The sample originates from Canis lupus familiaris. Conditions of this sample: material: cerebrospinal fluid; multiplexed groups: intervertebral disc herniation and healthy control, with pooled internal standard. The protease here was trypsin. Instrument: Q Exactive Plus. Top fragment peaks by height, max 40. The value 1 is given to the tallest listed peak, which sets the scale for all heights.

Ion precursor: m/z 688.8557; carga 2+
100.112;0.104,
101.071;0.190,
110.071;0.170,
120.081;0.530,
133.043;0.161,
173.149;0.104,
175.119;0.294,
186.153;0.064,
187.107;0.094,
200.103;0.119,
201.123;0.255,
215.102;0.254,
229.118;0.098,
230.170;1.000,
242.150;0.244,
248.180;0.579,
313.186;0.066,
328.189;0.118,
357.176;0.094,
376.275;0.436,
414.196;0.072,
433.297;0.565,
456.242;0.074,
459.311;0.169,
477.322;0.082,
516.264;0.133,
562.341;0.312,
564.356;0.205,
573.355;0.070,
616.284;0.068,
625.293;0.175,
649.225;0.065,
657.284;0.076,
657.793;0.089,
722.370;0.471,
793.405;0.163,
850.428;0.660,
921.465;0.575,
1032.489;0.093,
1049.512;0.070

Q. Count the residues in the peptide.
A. 11 amino acid residues.

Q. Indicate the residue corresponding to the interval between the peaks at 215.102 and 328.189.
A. That is a gap of 113.087, so it matches leucine or isoleucine (L/I) (residue mass 113.084).

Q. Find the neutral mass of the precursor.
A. The m/z less the proton mass (1.00728), all multiplied by 2, is 1375.697 Da.

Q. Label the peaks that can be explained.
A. 376.275 -> y1 +K[TMT6plex]; 433.297 -> y2 +G; 562.341 -> y3 +E; 722.370 -> y4 +C[Carbamidomethyl]; 793.405 -> y5 +A; 850.428 -> y6 +G; 921.465 -> y7 +A; 215.102 -> b2 +VD; 328.189 -> b3 +I; 456.242 -> b4 +Q; 1032.489 -> y8-NH3; 516.264 -> y8-H2O++; 187.107 -> a2; 200.103 -> internal QA; 201.123 -> internal DI-CO; 229.118 -> internal DI; 242.150 -> internal IQ; 313.186 -> internal IQA; 357.176 -> internal DIQ; 101.071 -> imm Q; 133.043 -> imm C(cam); 230.170 -> tag ion

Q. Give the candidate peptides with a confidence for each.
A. VDIQAGAC[Carbamidomethyl]EGK[TMT6plex], very strong, 99%

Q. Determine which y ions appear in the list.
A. y1, y2, y3, y4, y5, y6 and y7.

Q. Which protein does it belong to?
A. C4a anaphylatoxin (LOC481722, A0A8P0PB17), residues 713 to 723; number of other genes with the same peptide: 1.

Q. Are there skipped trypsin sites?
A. The peptide contains none.

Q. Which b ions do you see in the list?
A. b2, b3 and b4.